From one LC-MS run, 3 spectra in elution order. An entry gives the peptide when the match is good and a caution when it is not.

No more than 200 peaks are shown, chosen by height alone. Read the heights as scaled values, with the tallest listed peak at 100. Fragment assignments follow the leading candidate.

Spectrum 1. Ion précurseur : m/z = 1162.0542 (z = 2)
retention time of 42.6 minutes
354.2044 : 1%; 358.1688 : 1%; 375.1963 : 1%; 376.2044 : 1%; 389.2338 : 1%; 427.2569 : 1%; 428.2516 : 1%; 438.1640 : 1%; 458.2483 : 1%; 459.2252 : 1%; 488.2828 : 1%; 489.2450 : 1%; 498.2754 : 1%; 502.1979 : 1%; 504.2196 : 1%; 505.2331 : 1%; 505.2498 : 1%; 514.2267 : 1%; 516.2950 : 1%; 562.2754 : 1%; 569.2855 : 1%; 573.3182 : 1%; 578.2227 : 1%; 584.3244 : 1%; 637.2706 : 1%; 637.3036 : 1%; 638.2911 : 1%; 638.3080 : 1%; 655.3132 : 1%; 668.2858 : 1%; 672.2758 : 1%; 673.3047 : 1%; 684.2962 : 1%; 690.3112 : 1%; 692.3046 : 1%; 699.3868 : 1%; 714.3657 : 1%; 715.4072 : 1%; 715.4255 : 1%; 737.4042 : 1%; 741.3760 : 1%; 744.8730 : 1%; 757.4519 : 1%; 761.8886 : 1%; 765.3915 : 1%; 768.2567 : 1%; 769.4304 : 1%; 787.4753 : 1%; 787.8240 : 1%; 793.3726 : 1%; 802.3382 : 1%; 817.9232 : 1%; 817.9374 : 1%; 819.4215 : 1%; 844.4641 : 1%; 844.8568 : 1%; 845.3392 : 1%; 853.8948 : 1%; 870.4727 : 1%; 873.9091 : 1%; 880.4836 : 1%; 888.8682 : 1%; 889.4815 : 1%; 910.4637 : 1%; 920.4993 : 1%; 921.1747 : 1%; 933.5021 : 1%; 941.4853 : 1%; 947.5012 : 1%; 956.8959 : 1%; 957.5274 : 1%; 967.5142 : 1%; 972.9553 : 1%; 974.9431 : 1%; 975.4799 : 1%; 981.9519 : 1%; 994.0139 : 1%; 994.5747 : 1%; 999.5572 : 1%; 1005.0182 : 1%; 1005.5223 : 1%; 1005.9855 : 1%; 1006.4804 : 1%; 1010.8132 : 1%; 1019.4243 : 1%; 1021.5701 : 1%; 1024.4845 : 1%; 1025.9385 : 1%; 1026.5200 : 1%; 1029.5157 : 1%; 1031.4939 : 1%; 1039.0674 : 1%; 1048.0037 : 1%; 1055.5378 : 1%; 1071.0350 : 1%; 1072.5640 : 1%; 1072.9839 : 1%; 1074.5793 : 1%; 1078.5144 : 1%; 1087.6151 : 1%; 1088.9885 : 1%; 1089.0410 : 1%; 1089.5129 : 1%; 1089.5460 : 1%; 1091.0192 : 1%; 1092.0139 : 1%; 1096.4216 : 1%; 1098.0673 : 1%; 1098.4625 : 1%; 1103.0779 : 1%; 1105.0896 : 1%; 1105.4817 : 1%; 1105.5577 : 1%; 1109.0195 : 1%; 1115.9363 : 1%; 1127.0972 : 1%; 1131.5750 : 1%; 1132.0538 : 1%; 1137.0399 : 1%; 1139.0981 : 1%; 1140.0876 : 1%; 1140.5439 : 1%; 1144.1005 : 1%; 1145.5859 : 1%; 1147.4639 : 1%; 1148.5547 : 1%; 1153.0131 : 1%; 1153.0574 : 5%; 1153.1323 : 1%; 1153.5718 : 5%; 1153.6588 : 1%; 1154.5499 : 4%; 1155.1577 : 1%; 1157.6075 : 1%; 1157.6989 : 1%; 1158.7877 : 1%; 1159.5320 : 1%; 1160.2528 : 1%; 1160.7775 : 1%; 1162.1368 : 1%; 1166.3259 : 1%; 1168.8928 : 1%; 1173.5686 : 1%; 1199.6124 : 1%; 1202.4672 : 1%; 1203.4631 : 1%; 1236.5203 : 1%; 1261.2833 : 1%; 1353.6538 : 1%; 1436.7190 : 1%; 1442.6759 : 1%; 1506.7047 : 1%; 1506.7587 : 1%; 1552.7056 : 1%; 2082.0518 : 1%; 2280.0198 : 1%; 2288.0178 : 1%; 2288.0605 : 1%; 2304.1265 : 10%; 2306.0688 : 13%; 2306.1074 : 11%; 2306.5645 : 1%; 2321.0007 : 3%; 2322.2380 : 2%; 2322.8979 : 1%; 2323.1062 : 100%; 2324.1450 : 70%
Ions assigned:
- parent, 2323.1062
- parent-18^2, 1153.0574
- y3, 375.1963
- y19-17^2, 1089.5129
- b8, 802.3382
- b17^2, 974.9431
- y7, 844.4641
- y3-17, 358.1688
- b11-17 13C, 1203.4631
- y6, 715.4072
- y4, 488.2828
- b11-17, 1202.4672
- b19^2, 1088.9885
- y8, 957.5274
Peptide candidates: {"QQGASNTDKC[+57.0215]EFLENLINNK": "60%"}

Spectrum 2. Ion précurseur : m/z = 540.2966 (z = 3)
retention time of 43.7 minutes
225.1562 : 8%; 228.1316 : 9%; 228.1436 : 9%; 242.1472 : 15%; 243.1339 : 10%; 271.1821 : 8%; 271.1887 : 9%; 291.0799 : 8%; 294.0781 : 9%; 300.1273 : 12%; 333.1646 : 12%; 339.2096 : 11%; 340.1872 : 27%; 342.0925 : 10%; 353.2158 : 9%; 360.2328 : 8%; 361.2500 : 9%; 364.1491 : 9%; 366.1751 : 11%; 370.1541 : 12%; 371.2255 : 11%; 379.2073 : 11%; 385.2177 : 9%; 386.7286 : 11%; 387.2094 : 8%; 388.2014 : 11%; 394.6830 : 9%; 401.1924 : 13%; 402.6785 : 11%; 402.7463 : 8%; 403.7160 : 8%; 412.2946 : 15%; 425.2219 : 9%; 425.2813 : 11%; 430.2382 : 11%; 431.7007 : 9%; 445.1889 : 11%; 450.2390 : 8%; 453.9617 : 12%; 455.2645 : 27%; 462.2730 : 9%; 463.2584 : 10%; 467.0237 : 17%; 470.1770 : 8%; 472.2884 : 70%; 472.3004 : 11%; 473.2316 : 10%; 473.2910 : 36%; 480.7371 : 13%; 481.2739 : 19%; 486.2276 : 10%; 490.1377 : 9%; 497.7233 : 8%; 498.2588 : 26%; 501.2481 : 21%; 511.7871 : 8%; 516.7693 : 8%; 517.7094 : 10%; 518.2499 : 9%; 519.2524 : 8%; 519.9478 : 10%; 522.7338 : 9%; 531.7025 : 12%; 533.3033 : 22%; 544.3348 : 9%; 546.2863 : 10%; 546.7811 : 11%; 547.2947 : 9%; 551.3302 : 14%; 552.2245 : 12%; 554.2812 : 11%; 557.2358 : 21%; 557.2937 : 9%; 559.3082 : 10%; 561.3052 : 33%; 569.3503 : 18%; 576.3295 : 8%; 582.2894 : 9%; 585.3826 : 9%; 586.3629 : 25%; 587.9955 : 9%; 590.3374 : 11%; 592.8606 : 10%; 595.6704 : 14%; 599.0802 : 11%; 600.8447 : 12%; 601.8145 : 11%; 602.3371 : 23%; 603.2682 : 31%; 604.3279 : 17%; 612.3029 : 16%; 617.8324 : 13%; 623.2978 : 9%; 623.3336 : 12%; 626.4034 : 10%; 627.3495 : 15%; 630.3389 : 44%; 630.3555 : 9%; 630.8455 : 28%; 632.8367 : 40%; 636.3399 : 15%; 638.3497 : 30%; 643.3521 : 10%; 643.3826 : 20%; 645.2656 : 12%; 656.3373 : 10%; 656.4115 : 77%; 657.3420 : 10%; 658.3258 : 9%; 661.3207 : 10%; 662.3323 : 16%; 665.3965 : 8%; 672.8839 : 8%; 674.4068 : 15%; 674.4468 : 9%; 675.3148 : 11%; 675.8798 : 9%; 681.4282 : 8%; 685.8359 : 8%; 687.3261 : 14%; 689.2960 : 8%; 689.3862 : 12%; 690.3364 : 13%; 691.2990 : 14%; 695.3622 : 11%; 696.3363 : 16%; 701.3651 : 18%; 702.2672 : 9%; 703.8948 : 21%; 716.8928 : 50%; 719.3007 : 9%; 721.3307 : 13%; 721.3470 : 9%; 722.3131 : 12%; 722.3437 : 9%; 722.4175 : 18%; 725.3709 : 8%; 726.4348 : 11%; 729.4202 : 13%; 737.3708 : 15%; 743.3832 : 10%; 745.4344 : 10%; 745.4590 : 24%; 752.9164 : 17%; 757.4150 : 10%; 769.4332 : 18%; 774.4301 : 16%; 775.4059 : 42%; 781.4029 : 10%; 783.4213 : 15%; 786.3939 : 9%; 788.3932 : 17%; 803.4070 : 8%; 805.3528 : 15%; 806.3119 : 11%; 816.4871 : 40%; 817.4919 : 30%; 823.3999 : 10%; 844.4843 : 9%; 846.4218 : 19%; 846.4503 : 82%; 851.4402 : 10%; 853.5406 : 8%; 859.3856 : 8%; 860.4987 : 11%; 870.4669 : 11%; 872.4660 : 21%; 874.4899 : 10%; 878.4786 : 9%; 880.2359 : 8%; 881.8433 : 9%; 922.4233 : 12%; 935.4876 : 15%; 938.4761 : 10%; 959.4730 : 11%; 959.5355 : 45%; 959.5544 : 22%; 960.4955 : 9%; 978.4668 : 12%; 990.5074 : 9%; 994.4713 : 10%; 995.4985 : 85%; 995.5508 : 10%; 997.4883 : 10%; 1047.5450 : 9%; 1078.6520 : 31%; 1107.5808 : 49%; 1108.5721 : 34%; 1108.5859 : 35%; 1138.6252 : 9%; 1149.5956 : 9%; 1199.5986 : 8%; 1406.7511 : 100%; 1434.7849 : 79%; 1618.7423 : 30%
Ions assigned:
- y8, 995.4985
- y13, 1434.7849
- y6, 775.4059
- y11^2, 632.8367
- y5, 638.3497
- y8^2, 498.2588
- y4-18, 533.3033
- y10^2, 604.3279
- y14^2, 774.4301
- b3, 242.1472
- y8-17, 978.4668
- y12^2, 689.3862
- y6-18^2, 379.2073
- y6^2, 388.2014
- y3-17, 371.2255
- y7, 938.4761
- y9-17^2, 546.2863
- b9, 844.4843
- b8, 681.4282
Peptide candidates: {"ALGLGVLGYHSYLQK": "90%"}
Modifications: none
Mass error: -12.3 ppm
Cleavages seen: 9 of 14
Order not shown by the fragments: V6-L7, S11-K15

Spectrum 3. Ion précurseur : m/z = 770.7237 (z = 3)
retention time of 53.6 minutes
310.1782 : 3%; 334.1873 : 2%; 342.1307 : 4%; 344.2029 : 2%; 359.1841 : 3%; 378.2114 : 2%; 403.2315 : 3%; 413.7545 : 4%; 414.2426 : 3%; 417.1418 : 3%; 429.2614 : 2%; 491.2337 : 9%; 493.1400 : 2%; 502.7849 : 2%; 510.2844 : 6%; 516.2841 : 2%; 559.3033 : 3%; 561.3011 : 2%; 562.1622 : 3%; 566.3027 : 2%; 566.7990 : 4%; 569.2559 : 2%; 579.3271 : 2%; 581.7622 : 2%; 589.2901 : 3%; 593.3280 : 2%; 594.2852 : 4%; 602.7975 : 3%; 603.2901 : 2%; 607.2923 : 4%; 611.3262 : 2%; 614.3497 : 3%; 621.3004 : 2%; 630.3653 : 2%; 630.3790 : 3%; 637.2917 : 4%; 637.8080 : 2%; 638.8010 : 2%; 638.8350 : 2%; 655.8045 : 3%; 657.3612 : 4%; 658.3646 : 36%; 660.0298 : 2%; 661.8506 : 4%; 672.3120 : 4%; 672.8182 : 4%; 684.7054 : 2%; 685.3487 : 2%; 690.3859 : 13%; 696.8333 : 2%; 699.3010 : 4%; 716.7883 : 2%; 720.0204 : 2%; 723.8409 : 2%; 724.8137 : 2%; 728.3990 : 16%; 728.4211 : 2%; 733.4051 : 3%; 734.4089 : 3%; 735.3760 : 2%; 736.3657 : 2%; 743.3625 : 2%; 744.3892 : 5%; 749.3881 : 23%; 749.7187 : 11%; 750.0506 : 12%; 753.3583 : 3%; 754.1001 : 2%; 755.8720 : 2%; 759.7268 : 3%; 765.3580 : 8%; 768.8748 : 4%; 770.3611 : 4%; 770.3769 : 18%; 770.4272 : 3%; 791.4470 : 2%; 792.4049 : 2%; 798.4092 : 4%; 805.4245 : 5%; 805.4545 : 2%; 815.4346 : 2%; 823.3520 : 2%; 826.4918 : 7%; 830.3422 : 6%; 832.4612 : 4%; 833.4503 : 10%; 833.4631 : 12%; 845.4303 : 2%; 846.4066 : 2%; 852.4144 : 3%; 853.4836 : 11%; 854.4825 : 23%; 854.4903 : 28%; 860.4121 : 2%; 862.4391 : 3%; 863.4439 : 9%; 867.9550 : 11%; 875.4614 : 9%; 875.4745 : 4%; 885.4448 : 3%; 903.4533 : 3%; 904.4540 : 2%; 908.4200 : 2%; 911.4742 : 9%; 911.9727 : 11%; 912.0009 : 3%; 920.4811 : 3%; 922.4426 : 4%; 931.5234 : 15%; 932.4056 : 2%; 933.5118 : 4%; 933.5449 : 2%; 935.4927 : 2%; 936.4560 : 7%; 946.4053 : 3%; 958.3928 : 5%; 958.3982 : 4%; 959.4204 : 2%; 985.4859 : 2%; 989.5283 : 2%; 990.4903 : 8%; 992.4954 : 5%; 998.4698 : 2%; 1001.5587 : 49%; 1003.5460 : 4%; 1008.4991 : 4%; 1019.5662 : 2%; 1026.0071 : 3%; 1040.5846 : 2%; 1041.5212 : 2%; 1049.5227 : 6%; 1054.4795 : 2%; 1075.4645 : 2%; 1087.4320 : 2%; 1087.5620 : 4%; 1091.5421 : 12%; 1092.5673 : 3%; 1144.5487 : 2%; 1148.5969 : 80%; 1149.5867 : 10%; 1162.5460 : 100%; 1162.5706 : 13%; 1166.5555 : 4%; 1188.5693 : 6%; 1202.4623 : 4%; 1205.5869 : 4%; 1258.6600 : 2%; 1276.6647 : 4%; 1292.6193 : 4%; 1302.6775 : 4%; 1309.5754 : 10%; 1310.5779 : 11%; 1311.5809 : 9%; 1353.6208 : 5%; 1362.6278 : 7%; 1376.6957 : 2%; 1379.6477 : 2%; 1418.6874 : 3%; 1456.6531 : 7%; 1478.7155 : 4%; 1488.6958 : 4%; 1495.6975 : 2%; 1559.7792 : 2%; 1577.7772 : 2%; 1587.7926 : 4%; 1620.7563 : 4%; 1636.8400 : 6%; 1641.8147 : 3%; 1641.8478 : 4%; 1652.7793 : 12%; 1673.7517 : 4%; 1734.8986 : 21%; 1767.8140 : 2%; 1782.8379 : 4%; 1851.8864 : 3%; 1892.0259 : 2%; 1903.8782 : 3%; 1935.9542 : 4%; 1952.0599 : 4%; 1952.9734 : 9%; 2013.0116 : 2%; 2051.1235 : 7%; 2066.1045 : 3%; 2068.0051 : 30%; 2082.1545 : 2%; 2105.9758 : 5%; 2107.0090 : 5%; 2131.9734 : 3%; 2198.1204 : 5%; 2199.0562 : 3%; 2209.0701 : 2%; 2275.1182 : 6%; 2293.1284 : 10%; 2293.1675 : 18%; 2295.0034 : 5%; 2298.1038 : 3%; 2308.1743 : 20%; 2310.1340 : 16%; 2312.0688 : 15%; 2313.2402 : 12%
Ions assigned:
- y10, 1162.5460
- b10, 1148.5969
- b9, 1001.5587
- b6, 658.3646
- b8, 854.4903
- parent-64^3, 749.3881
- parent, 2310.1340
- y6, 690.3859
- parent-64^3 13C2, 750.0506
- y14, 1652.7793
- parent-64^3 13C, 749.7187
- y11 13C, 1310.5779
- y11, 1309.5754
- y11 13C2, 1311.5809
- int(PVFM[+15.9949]), 491.2337
- y12, 1456.6531
- y8, 936.4560
- a8, 826.4918
- b18, 2107.0090
- b14, 1620.7563
- int(PED), 342.1307
- b5, 559.3033
- y10-18, 1144.5487
- b13-18^2, 736.3657
- b7^2, 378.2114
- y5, 593.3280
Peptide candidates: {"FGRPTVPVFM[+15.9949]PEDMPFEIGK": "90%"}
Modifications: oxidation on M10
Mass error: +11.6 ppm
Cleavages seen: 10 of 19
Order not shown by the fragments: F1-T5, P11-E12, D13-M14, F16-I18, G19-K20

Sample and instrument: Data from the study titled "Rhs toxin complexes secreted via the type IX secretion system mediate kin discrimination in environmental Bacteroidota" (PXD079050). Sample source (organism): Chryseobacterium nematophagum. Experimental condition: material: culture supernatant (secreted proteins); time: overnight culture; extract: TCA precipitation. Enzyme used for proteolysis: trypsin. Instrument | timsTOF HT.